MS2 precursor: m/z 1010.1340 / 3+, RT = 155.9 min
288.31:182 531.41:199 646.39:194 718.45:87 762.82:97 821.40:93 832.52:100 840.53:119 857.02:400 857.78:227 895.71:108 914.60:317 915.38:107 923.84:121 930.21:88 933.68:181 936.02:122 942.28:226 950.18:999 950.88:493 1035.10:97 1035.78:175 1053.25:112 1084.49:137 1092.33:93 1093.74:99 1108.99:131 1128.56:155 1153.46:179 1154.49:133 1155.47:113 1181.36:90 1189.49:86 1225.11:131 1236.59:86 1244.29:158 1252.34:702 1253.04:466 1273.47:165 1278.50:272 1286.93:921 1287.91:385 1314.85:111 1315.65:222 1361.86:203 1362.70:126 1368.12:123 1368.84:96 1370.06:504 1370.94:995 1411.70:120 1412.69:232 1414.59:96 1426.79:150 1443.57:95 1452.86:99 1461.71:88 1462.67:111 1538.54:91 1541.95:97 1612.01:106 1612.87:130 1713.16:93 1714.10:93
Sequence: FGSYCPTTCGIADFLNNYQTSVDKDLR (confidence 99%)
Modifications: none | Elemental formula: C132H198N34O44S2 | Monoisotopic mass: 3027.3743 Da | Share of listed intensity explained: 32% | Bonds covered: 12 of 26 | Source protein: Fibrinogen gamma-B chain (FGG, P12799) | Protein positions: 39-65 | Protein's organism: Bos taurus | Measured neutral mass: 3027.380 Da | Order not fixed by the main ion series: F1-G2, S3-C5, P6-C9, G10-I11, F14-L15, N16-Q19, S21-V22, K24-D25, L26-R27
Peak assignments: 288.31 [y2], 531.41 [y4], 646.39 [y5], 832.52 [y7], 933.68 [y8], 1452.86 [y12], 857.02 [y14 2+], 914.60 [y15 2+], 950.18 [y16 2+], 1035.10 [y18 2+], 1236.59 [y22 2+], 1412.69 [y25 2+], 1370.94 [b25 2+], 942.28 [y25 3+ or b9-H2O]

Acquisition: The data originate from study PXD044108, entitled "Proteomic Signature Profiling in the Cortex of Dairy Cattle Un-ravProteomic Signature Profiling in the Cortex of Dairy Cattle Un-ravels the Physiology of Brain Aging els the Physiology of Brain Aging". Sample from Bos taurus. Sample details: material: brain cortex; health: healthy; treatment: aged (16-24 years). Proteins were proteolysed with trypsin. The mass spectrometer used was LTQ Orbitrap, with CID as the fragmentation method. MS2 resolution: low (0.5 m/z tolerance).